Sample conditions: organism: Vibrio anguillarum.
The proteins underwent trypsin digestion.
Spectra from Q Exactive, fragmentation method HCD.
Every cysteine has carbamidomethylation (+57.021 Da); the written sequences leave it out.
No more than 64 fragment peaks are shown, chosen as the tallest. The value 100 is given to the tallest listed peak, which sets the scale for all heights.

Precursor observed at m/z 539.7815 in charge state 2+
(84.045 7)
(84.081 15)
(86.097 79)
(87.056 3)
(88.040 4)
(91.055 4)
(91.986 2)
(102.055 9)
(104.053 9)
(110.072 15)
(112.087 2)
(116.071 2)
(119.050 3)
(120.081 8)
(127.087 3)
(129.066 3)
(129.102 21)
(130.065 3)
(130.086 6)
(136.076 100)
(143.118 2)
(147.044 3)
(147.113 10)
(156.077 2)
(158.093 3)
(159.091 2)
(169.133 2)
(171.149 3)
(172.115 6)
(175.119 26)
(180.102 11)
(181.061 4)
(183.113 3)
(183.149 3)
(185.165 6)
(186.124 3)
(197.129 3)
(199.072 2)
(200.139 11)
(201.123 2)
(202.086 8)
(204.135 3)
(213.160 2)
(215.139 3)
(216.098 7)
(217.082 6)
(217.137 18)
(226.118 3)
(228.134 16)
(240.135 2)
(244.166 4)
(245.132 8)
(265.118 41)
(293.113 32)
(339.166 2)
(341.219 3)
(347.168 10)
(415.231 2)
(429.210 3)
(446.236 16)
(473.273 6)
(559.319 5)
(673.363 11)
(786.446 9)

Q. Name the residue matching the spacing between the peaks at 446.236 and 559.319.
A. The gap comes to 113.083. The residue that fits is leucine or isoleucine (L/I), residue mass 113.084.

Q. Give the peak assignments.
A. 175.119 (y1 +R); 347.168 (y3 +GD); 446.236 (y4 +V); 559.319 (y5 +I); 673.363 (y6 +N); 786.446 (y7 +I); 293.113 (b2 +YE); 158.093 (y1-NH3); 429.210 (y4-NH3); 265.118 (a2); 185.165 (IV-CO internal); 200.139 (IN-CO internal); 213.160 (IV internal); 228.134 (IN internal); 341.219 (INI internal); 84.045 (imm E-H2O); 86.097 (imm L/I); 87.056 (imm N); 88.040 (imm D); 102.055 (imm E); 112.087 (imm R-NH3); 136.076 (imm Y)

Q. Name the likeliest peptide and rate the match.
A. YEINIVGDR - 0.99

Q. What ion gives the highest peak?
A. m/z 136.076 corresponds to imm Y, i.e. the immonium ion of tyrosine.

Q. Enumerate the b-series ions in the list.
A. b2.

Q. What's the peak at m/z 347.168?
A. m/z 347.168 is labelled y3, which refers to the last 3 residues (GDR), charge 1+.